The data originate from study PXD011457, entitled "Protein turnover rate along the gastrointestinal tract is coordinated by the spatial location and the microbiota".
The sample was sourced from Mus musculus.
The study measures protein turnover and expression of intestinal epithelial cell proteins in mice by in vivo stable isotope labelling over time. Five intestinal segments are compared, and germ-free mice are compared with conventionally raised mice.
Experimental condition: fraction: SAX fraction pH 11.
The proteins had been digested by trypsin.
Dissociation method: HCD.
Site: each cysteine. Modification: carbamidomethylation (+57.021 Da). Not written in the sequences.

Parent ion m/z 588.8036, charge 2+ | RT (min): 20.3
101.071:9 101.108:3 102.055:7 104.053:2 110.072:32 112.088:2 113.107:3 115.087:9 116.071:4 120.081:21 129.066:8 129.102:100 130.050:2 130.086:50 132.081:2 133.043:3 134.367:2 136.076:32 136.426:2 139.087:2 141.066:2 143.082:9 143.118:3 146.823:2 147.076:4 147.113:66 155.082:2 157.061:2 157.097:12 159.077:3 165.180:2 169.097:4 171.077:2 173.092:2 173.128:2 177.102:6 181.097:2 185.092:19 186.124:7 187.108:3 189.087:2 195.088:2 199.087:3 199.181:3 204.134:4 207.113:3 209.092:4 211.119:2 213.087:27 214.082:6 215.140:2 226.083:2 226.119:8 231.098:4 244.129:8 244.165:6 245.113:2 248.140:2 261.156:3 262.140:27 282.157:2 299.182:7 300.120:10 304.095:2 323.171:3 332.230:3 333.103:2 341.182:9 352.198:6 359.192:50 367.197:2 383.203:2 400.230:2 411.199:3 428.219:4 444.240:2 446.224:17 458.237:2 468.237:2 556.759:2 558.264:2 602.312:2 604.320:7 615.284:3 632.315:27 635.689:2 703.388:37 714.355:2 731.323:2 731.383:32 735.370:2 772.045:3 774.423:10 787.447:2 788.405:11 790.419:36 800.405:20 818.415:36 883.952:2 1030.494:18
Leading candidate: AAREFGVSPDK [99%]
PTMs: none
Chemical formula: C51H81N15O17
Calculated monoisotopic mass: 1175.5935 Da
Intensity explained: 72%
Bond coverage: 8 of 10
From protein: Valine--tRNA ligase (Vars1, Q9Z1Q9)
Species: Mus musculus
Observed mass: 1175.593 Da
Fragment ions:
101.108  imm K
102.055  imm E
112.088  imm R-NH3
115.087  a2
120.081  imm F
129.102  y1-H2O
130.086  y1-NH3
143.082  b2
147.113  y1
157.097  int(GV)
169.097  int(VS-H2O)
185.092  int(SP)
187.108  int(VS)
213.087  int(PD)
244.129  y2-H2O
245.113  y2-NH3
262.140  y2
282.157  b3-NH3
299.182  b3
300.120  int(SPD)
341.182  y3-H2O
359.192  y3
411.199  b4-NH3
446.224  y4
458.237  b9++
558.264  b5-NH3
602.312  y6
604.320  a6
615.284  b6-NH3
632.315  b6
703.388  a7
714.355  b7-NH3
731.383  b7
790.419  a8
800.405  b8-H2O
818.415  b8
1030.494  b10